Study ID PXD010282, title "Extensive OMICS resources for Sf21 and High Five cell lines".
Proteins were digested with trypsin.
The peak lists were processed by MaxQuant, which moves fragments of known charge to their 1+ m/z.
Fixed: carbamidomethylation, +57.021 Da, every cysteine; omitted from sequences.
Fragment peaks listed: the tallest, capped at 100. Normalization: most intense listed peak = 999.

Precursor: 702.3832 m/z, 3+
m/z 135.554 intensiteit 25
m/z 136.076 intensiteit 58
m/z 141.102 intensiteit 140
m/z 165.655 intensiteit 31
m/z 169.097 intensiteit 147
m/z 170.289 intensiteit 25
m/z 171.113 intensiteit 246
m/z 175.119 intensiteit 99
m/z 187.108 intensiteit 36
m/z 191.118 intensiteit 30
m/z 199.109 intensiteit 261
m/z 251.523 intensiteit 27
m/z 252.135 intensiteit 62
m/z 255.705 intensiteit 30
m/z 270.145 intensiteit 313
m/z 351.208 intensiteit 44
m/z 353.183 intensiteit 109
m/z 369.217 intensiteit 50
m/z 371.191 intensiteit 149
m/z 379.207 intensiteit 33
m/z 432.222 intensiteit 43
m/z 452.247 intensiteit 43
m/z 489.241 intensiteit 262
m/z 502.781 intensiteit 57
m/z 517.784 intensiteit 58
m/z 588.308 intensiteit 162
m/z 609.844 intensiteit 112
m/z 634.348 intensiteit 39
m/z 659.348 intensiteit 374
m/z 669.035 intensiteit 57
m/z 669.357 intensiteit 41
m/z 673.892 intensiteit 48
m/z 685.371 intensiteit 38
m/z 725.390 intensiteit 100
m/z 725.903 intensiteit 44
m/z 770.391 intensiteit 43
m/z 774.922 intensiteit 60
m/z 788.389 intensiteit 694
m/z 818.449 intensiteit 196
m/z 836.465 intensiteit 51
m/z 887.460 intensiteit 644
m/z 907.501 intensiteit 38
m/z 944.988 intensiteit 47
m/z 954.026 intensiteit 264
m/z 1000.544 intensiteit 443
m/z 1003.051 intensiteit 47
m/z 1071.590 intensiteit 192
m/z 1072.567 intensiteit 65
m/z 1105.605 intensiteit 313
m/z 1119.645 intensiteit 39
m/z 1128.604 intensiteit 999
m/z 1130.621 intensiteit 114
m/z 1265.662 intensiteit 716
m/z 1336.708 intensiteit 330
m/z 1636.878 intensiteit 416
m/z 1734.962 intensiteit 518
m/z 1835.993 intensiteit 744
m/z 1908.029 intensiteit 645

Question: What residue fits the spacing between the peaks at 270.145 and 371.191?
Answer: Gap of 101.046 observed, consistent with residue mass 101.048 for threonine (T).

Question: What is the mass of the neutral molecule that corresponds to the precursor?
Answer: Neutral mass = 3 × (m/z − 1.00728) = 2104.128 Da.

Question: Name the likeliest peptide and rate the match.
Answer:
#1 TPATVSVLAHGALVEAVGAGER 99%

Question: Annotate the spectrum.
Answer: y1 at 175.119, y4 at 432.222, y5 at 489.241, y6 at 588.308, y7 at 659.348, y8 at 788.389, y9 at 887.460, y10 at 1000.544, y11 at 1071.590, y12 at 1128.604, y13 at 1265.662, y14 at 1336.708, y15 2+ at 725.390, y16 2+ at 774.922, y17 2+ at 818.449, y18 at 1734.962, y19 at 1835.993, y20 2+ at 954.026, b2 at 199.109, b3 at 270.145, b4 at 371.191, b11 2+ at 517.784, b12 at 1105.605, b13 2+ at 609.844, y8-H2O at 770.391, b3-H2O at 252.135, b4-H2O at 353.183, b5-H2O at 452.247, a2 at 171.113, internal PA-CO at 141.102, internal PA at 169.097, internal VS at 187.108, internal PATV at 369.217, internal LAHG at 379.207

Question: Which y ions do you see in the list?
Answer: y1, y4, y5, y6, y7, y8, y9, y10, y11, y12, y13, y14, y15, y16, y17, y18, y19 and y20.

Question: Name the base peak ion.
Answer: Ion y12 is the peak at m/z 1128.604: the last 12 residues (GALVEAVGAGER), charge 1+.

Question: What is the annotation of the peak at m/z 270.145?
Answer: The peak at m/z 270.145 is assigned to b3, which represents the first 3 residues (TPA), charge 1+.

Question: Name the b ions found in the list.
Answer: b2, b3, b4, b11, b12 and b13.